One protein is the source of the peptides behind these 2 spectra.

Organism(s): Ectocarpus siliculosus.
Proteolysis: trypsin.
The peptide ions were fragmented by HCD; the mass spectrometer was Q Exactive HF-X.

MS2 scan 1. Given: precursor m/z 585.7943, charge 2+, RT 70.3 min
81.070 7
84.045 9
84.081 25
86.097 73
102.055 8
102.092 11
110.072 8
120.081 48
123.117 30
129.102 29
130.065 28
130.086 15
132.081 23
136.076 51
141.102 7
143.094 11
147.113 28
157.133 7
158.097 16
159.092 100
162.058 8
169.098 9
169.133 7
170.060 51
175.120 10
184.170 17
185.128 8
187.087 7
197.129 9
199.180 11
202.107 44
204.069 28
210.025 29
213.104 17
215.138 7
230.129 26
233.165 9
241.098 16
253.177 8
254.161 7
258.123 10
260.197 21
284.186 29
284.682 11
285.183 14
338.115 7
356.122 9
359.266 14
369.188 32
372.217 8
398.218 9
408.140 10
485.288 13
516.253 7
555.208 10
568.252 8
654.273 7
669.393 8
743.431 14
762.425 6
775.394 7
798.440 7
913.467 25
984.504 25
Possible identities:
1. WADEYFVIK, probability 99%
Fragment ions: 84.045 = imm E-H2O, 84.081 = imm K-NH3, 86.097 = imm L/I, 102.055 = imm E, 120.081 = imm F, 129.102 = y1-H2O, 130.086 = y1-NH3, 136.076 = imm Y, 147.113 = y1, 159.092 = imm W, 230.129 = a2, 258.123 = b2, 260.197 = y2, 359.266 = y3, 408.140 = int DEY, 555.208 = int DEYF, 669.393 = y5, 798.440 = y6, 913.467 = y7, 984.504 = y8

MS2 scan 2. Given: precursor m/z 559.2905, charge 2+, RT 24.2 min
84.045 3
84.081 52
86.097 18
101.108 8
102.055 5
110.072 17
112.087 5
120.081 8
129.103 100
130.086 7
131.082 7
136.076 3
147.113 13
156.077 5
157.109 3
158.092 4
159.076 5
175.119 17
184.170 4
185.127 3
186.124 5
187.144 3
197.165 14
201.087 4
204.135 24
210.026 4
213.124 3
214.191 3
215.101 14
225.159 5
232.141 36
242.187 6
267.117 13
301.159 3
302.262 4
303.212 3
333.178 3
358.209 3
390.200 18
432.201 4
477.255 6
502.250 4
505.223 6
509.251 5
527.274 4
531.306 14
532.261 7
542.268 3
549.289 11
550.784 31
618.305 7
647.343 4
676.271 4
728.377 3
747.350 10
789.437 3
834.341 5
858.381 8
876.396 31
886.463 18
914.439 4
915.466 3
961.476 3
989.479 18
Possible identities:
1. KIEELDGEGK, probability 99%
Fragment ions: 84.045 = imm E-H2O, 84.081 = imm K-NH3, 86.097 = imm L/I, 101.108 = a1, 102.055 = imm E, 129.103 = y1-H2O, 130.086 = y1-NH3, 147.113 = y1, 186.124 = y2-H2O, 204.135 = y2, 214.191 = a2, 225.159 = b2-NH3, 242.187 = b2, 333.178 = y3, 390.200 = y4, 505.223 = y5, 550.784 = precursor-NH3++, 618.305 = y6, 728.377 = b6, 747.350 = y7, 858.381 = y8-H2O, 876.396 = y8, 914.439 = b8, 989.479 = y9

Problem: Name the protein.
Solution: coproporphyrinogen oxidase (CPX1, D7FL60).

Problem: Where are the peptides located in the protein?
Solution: KIEELDGEGK (98-107), WADEYFVIK (249-257).

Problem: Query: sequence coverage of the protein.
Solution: Of the 352 residues in the protein, the peptides cover 19, or 5%.